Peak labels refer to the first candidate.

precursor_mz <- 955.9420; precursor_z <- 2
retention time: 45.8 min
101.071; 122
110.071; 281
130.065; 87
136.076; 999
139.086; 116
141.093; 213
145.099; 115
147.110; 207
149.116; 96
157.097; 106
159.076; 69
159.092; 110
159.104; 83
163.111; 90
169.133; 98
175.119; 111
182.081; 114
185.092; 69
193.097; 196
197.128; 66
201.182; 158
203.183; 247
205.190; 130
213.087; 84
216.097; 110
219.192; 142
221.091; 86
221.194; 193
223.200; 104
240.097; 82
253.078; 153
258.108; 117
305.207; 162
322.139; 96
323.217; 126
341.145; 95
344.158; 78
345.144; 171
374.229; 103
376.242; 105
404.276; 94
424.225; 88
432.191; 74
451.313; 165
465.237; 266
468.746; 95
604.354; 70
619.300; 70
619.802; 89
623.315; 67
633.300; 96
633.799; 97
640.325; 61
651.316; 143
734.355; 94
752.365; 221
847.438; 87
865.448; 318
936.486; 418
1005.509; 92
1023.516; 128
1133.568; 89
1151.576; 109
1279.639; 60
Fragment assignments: 182.081 = y1+, 345.144 = y2+, 465.237 = b1+, 651.316 = b2+, 752.365 = b3+, 865.448 = b4+, 936.486 = b5+, 1023.516 = b6+, 1151.576 = b7+, 1279.639 = b8+, 633.300 = b2-H2O+, 734.355 = b3-H2O+, 847.438 = b4-H2O+, 1005.509 = b6-H2O+, 1133.568 = b7-H2O+, 623.315 = a2+, 322.139 = internal-TGY, 101.071 = imm Q, 136.076 = imm Y, 159.092 = imm W
Candidate: [iTRAQ8plex]-C[Carbamidomethyl]WTLASQQETGYY
P(correct): 0.99
Modified residues: an iTRAQ 8-plex tag on the N-terminus and carbamidomethylation on C1
Chemical formula: C78[13C]7H123N20[15N]O27S
Mass error: -6.7 ppm
Intensity explained: 42%
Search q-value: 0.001
Observed mass: 1909.869 Da
Termini: one end was not made by the enzyme
Order taken from the database: E9-G11

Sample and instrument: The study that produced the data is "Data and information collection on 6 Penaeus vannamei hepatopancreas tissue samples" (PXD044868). Biological source: Penaeus vannamei. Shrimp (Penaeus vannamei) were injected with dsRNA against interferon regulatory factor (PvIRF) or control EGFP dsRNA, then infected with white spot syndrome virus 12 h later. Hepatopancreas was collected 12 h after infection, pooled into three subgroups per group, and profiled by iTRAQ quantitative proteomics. The sample: material: hepatopancreas; treatment: white spot syndrome virus infection; time: 12 h post infection. Enzyme: trypsin. Instrument: Q Exactive HF.